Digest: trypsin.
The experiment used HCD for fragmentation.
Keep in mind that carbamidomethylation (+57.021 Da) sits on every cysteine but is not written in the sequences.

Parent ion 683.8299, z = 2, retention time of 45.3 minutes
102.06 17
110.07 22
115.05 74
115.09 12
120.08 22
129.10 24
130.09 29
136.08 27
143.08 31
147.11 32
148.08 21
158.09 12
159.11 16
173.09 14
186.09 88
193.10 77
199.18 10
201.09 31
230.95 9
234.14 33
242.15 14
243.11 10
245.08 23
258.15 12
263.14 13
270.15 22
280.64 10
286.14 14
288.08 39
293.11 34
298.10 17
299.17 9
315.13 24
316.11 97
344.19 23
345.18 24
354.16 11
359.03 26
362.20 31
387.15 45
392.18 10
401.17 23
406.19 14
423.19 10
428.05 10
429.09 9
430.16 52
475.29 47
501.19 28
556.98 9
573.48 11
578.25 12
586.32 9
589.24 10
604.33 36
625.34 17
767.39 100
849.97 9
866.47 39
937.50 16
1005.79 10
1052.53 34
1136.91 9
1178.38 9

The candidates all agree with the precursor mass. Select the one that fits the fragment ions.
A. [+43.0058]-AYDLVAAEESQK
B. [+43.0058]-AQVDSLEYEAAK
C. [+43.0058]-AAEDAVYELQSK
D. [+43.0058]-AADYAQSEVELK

Selected: C, [+43.0058]-AAEDAVYELQSK.

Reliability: confident
Assignments: immonium E (102.06) | b1 (115.05) | y1-H2O (129.10) | y1-NH3 (130.09) | immonium Y (136.08) | y1 (147.11) | a2 (158.09) | AE-CO internal (173.09) | b2 (186.09) | AE internal (201.09) | y2 (234.14) | LQ internal (242.15) | ED internal (245.08) | VY internal (263.14) | DAV internal (286.14) | YE internal (293.11) | AED-H2O internal (298.10) | b3 (315.13) | AED internal (316.11) | y3-H2O (344.19) | y3-NH3 (345.18) | y3 (362.20) | AEDA internal (387.15) | VYE internal (392.18) | b4 (430.16) | y4 (475.29) | b5 (501.19) | y5-H2O (586.32) | y5 (604.33) | y6 (767.39) | y7 (866.47) | y8 (937.50) | y9 (1052.53)